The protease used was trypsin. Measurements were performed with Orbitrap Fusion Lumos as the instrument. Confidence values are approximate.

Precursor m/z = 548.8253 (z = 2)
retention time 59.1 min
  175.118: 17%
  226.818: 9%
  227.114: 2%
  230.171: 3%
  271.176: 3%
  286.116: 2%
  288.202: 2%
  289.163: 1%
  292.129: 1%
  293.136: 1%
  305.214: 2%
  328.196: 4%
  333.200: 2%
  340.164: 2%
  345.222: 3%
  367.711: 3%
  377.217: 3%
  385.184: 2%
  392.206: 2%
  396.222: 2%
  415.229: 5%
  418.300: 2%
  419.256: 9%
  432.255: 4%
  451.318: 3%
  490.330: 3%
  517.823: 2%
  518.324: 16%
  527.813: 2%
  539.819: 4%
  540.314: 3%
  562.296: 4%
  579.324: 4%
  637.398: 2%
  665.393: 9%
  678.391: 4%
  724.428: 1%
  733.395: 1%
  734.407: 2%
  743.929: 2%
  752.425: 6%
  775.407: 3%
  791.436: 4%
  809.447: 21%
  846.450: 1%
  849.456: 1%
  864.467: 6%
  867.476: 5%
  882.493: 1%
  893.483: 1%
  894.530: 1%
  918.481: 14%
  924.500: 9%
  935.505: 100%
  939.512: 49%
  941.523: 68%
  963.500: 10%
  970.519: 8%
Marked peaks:
- y1+, 175.118
- y2+, 288.202
- y3+, 345.222
- y4+, 432.255
- y5+, 579.324
- y6+, 678.391
- b1+, 419.256
- b2+, 518.324
- b3+, 665.393
- b4+, 752.425
- b5+, 809.447
- y2-NH3+, 271.176
- y3-NH3+, 328.196
- y4-NH3+, 415.229
- y5-NH3+, 562.296
- b4-H2O+, 734.407
- b5-H2O+, 791.436
- a2+, 490.330
- a3+, 637.398
- a4+, 724.428
- prec-H2O++, 539.819
- prec-NH3++, 540.314
- internal-FSG, 292.129
- cleaved tag, 305.214
What it could be:
  [TMTpro]-NVFSGIR (99%)
Chemical formula: C43[13C]7H82N12[15N]2O13; Error: -0.1 ppm; Intensity explained: 30%; Backbone bonds with an ion: 6 of 6; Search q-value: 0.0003; Order taken from the database: none